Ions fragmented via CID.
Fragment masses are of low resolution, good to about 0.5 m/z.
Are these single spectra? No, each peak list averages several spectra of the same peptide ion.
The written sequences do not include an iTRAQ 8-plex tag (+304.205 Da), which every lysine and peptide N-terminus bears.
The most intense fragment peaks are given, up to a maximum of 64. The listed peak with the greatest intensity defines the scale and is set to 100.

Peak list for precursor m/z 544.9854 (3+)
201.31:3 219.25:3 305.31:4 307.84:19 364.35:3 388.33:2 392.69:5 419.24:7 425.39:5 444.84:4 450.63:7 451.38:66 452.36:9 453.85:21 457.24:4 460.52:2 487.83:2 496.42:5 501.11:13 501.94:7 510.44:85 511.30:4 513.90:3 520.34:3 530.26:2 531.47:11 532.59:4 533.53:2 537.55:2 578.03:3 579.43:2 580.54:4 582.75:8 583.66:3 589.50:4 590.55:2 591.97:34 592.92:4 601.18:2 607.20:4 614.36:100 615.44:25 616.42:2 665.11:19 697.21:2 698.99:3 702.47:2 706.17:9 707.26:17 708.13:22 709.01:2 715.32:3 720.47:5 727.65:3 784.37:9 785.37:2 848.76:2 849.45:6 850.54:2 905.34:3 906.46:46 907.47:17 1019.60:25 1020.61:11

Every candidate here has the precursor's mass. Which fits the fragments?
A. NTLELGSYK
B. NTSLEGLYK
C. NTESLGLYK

Answer: B
b and y ions matched to peaks: 7 for A, 16 for B and 12 for C.

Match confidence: high
Fragment matches: y2 614.36, b7(2+) 510.44, y1 451.38, b6 906.46, b8(2+) 591.97, b7 1019.60, y2 isotope 615.44, b6(2+) 453.85, y2(2+) 307.84, b6 isotope 907.47, b7 isotope 1020.61, y4 784.37, y1 isotope 452.36, b1 419.24, b5 849.45, b4 720.47, b5(2+) 425.39, y4(2+) 392.69, y5(2+) 457.24, y6(2+) 513.90, b2 520.34, a3 579.43, y4 isotope 785.37, b5 isotope 850.54